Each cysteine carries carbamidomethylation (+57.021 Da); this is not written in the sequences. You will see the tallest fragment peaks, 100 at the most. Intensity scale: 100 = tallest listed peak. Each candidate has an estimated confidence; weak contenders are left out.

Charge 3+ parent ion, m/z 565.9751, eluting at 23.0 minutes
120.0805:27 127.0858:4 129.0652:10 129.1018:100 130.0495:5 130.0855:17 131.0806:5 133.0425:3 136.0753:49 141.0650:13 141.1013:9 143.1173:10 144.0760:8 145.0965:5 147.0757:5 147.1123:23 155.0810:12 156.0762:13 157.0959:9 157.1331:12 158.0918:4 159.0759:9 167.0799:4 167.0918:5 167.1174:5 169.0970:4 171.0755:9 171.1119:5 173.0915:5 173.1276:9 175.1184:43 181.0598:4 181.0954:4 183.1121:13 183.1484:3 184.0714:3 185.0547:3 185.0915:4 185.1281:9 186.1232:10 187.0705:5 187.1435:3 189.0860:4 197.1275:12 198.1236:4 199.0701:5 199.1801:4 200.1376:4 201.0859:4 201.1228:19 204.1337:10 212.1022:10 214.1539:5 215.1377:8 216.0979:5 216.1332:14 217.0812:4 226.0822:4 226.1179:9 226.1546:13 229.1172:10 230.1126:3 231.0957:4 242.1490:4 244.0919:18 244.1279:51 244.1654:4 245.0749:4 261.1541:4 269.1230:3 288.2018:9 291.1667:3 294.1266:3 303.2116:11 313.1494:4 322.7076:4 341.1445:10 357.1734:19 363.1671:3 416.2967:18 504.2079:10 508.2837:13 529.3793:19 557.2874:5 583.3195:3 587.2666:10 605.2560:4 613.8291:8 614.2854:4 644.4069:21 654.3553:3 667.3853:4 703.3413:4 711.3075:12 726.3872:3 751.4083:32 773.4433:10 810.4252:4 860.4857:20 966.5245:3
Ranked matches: {"IDQIIM(ox)SKPAGGPKPQ": "almost certain"}
Mods: oxidation on M6
Chemical formula: C74H126N20O23S
Theoretical neutral mass: 1694.9025 Da
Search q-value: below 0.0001
Protein match: CCT-theta (PTTT1_LOCUS34590, A0A8J9S9C1)
Location: 514-529
Organism: Phaeodactylum tricornutum
Observed mass: 1694.903 Da
Residues whose order the peaks leave open: I1-D2, S7-K8, G11-K14
Ions assigned: y_1-18 at 129.07, y_1-17 at 130.05, y_1 at 147.08, a_2 at 201.12, y_2-18 at 226.12, b_2 at 229.12, y_2 at 244.13, b_3 at 357.17, y_11(2+) at 557.29, y_6 at 583.32, y_12(2+) at 613.83, y_7 at 654.36, y_8 at 751.41, y_10 at 966.52

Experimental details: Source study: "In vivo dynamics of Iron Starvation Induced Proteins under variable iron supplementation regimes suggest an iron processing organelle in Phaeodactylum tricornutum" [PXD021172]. Sample: Phaeodactylum tricornutum. The sample: material: cells. Digestion: trypsin. The peptides were measured on Q Exactive Plus.